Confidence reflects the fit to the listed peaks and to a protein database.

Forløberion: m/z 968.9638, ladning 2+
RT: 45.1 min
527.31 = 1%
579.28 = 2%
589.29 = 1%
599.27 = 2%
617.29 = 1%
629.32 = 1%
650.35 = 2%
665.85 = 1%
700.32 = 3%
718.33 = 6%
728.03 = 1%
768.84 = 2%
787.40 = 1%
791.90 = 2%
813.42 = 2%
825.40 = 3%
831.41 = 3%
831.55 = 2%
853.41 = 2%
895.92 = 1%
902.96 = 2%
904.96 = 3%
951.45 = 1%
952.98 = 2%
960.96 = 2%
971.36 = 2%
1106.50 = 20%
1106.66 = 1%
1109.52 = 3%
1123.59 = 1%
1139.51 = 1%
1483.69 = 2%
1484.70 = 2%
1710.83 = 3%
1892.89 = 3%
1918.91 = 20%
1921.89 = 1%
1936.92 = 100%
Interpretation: EPQVYTLPPSREEM[Dioxidation]TK, probability 35%
Observed mass: 1935.913 Da
Interpreted peaks:
y9: 1106.50
y12: 1483.69
y13²⁺: 791.90
y14: 1710.83
b5: 617.29
b6: 718.33
b7: 831.41
b15²⁺: 895.92
b6-H2O: 700.32
b7-H2O: 813.42
precursor: 1936.92
y12+i: 1484.70

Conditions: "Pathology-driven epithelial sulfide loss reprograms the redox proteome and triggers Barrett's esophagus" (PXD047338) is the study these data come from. The sample was taken from Homo sapiens. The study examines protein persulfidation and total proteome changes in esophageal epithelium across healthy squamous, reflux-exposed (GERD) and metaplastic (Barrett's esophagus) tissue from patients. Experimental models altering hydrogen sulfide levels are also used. Proteolysis: trypsin. Spectra from timsTOF Pro 2.